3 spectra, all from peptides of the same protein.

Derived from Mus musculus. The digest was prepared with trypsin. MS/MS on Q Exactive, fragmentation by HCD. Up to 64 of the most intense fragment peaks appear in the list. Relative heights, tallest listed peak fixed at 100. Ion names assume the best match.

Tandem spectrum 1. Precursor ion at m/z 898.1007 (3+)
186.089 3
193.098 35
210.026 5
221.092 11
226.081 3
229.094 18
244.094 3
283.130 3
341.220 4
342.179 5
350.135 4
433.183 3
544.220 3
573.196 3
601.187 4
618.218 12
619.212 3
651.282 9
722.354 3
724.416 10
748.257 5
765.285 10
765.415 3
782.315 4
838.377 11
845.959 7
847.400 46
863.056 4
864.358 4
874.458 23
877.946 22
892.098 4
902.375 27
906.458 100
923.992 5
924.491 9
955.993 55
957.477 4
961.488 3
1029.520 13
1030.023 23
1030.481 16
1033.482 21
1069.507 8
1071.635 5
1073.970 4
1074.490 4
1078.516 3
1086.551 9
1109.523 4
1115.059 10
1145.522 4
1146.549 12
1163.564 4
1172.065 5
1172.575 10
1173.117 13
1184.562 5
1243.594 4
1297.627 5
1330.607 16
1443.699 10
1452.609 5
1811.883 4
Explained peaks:
- y7, 902.38
- y8, 1030.48
- y10, 1243.59
- y11, 1330.61
- y12, 1443.70
- y12++, 722.35
- y15++, 877.95
- y16, 1811.88
- y16++, 906.46
- y17++, 955.99
- y18++, 1029.52
- y19++, 1086.55
- y20++, 1115.06
- y21++, 1172.07
- b2, 221.09
- b3, 350.14
- b7, 782.32
- y7-CH4SO, 838.38
- y16-CH4SO++, 874.46
- y17-CH4SO++, 923.99
- y21-NH3++, 1163.56
- b6-NH3, 618.22
- b7-NH3, 765.29
- b8-NH3, 864.36
- a2, 193.10
- precursor-H2O+++, 892.10
- internal EN-H2O, 226.08
- internal EN, 244.09
- internal NGNF, 433.18
- y17-CH4SO++ isotope, 924.49
- y18++ isotope, 1030.02
- y21++ isotope, 1172.58
Candidate: GYENGNFVGPTIISNVKPSM(ox)TC(cam)YK (near certain)

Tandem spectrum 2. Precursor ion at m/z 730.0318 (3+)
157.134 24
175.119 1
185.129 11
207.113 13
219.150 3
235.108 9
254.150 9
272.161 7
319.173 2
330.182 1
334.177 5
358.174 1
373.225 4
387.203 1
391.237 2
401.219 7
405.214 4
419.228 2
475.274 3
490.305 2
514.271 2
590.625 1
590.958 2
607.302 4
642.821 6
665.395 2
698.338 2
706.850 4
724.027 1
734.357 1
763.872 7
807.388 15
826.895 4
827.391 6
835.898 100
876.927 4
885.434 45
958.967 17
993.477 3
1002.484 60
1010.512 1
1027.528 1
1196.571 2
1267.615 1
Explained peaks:
- y1, 175.12
- y3, 319.17
- y4, 475.27
- y8, 1027.53
- y8++, 514.27
- y10++, 607.30
- y11++, 642.82
- y12++, 706.85
- y13++, 763.87
- y14++, 807.39
- y15++, 835.90
- y16++, 885.43
- y17++, 958.97
- y18++, 1002.48
- b2, 185.13
- b3, 272.16
- b4, 419.23
- y6-NH3, 734.36
- y8-NH3, 1010.51
- y10-NH3, 1196.57
- y11-NH3, 1267.62
- y12-NH3++, 698.34
- y15-H2O++, 826.90
- y15-NH3++, 827.39
- y16-NH3++, 876.93
- y18-H2O++, 993.48
- b3-H2O, 254.15
- b4-H2O, 401.22
- a2, 157.13
- a4, 391.24
- precursor-H2O+++, 724.03
- internal SF-CO, 207.11
- internal SF, 235.11
- internal SFV, 334.18
- internal VGSN, 358.17
Candidate: AISFVGSNQAGEYIFERGSR (near certain)

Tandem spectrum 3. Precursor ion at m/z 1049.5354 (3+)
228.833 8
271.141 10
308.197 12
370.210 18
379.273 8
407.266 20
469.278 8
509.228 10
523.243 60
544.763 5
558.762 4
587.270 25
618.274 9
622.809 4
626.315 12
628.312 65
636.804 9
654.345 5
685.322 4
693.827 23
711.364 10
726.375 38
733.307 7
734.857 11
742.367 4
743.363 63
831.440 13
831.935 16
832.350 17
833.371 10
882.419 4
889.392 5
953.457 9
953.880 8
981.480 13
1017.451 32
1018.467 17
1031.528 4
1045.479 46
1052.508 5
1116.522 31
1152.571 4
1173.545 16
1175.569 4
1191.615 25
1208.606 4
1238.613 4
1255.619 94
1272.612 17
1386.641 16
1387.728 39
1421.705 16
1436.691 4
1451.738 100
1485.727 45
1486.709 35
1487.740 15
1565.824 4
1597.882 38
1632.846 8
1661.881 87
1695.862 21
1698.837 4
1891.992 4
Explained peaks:
- y9, 1045.48
- y9++, 523.24
- y11, 1255.62
- y11++, 628.31
- y13, 1451.74
- y13++, 726.38
- y15, 1661.88
- y15++, 831.44
- b5, 618.27
- b6, 733.31
- b8, 889.39
- b9, 1017.45
- b9++, 509.23
- b10, 1116.52
- b10++, 558.76
- b11, 1173.55
- b11++, 587.27
- b12, 1272.61
- b12++, 636.80
- b13, 1386.64
- b13++, 693.83
- b14, 1485.73
- b14++, 743.36
- b16, 1695.86
- b18, 1891.99
- y9-CH4SO, 981.48
- y11-CH4SO, 1191.62
- y15-CH4SO, 1597.88
- b9-CH4SO, 953.46
- b12-CH4SO, 1208.61
- b13-NH3++, 685.32
- b14-NH3++, 734.86
- b23-NH3++, 1238.61
- internal GVN, 271.14
- internal PIP, 308.20
- internal VGVN, 370.21
- internal VPIP, 407.27
- y15++ isotope, 831.94
Candidate: YAHM(ox)VDVGQVGVNVPIPVPLPM(ox)FSFTGSR (near certain)

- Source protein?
  Methylmalonate-semialdehyde/malonate-semialdehyde dehydrogenase [acylating], mitochondrial (Aldh6a1, Q9EQ20).

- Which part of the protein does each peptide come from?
  AISFVGSNQAGEYIFERGSR (256-275), GYENGNFVGPTIISNVKPSMTCYK (392-415), YAHMVDVGQVGVNVPIPVPLPMFSFTGSR (460-488).

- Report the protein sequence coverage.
  14% (73 of 535 residues).